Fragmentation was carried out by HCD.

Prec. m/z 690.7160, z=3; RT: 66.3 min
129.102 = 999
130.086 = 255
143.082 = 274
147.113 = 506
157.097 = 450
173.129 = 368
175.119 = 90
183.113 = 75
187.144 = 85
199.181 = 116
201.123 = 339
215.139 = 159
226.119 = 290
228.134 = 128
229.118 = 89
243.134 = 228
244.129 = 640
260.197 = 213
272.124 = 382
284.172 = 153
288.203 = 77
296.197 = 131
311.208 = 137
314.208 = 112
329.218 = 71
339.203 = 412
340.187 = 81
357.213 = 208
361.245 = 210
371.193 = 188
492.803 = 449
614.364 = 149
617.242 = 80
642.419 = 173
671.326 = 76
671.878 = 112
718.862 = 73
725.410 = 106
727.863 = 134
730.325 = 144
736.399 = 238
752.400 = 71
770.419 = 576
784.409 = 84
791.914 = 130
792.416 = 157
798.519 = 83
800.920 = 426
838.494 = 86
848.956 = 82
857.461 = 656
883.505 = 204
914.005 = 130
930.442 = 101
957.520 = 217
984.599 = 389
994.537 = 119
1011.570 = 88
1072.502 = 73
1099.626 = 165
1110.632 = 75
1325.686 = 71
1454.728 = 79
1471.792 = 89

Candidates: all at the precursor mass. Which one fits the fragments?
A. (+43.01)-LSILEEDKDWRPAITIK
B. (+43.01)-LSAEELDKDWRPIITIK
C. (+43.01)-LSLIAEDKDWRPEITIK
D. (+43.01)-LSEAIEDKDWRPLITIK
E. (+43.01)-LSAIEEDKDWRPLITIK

A, which is (+43.01)-LSILEEDKDWRPAITIK. Matching the b and y ions to the spectrum gives 19 for A, 7 for B, 10 for C, 7 for D and 7 for E.

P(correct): 99%
Fragment assignments: {"147.113": "y1", "260.197": "y2", "361.245": "y3", "642.419": "y6", "798.519": "y7", "984.599": "y8", "492.803": "y8++", "1099.626": "y9", "614.364": "y10++", "671.878": "y11++", "1471.792": "y12", "736.399": "y12++", "800.920": "y13++", "857.461": "y14++", "914.005": "y15++", "957.520": "y16++", "157.097": "b1", "244.129": "b2", "357.213": "b3", "130.086": "y1-NH3", "791.914": "y13-H2O++", "848.956": "y14-NH3++", "226.119": "b2-H2O", "339.203": "b3-H2O", "129.102": "a1", "329.218": "a3", "173.129": "internal SI-CO", "183.113": "internal SI-H2O", "187.144": "internal IT-CO", "201.123": "internal SI", "215.139": "internal IT", "243.134": "internal LE", "296.197": "internal SIL-H2O", "314.208": "internal SIL", "792.416": "y13-H2O++ iso1"}